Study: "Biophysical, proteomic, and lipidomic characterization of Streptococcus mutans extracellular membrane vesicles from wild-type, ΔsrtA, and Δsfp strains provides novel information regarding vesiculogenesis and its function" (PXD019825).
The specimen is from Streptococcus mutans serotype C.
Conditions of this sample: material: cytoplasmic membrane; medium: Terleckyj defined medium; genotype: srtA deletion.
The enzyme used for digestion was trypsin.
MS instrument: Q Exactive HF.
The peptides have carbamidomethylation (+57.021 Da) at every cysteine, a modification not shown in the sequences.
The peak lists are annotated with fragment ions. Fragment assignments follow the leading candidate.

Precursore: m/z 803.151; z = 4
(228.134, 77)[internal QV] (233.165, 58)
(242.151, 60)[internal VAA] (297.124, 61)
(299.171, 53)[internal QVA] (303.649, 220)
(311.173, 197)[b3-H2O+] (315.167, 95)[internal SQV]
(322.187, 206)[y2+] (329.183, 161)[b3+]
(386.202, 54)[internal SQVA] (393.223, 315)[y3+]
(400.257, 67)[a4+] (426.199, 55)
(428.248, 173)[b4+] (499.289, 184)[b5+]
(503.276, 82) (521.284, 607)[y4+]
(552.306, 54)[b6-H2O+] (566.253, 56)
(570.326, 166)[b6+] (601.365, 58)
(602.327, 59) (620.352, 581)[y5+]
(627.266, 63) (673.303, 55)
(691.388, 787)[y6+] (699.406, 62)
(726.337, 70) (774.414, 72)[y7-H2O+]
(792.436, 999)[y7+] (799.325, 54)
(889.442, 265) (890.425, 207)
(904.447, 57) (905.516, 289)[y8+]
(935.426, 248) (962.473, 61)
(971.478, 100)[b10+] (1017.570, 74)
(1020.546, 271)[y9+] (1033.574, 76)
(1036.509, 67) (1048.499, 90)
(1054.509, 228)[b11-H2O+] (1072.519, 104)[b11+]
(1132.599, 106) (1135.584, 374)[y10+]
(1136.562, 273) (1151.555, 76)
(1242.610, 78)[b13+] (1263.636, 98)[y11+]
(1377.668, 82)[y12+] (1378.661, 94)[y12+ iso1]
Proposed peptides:
  LSQVAADTGQTVAFLNSENQDDLTAVQAFR: 99%
Modifications: none | Molecular formula: C137H217N39O50 | Monoisotopic mass: 3208.5636 Da | Matched intensity: 72% | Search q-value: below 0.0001 | Taxon: Streptococcus mutans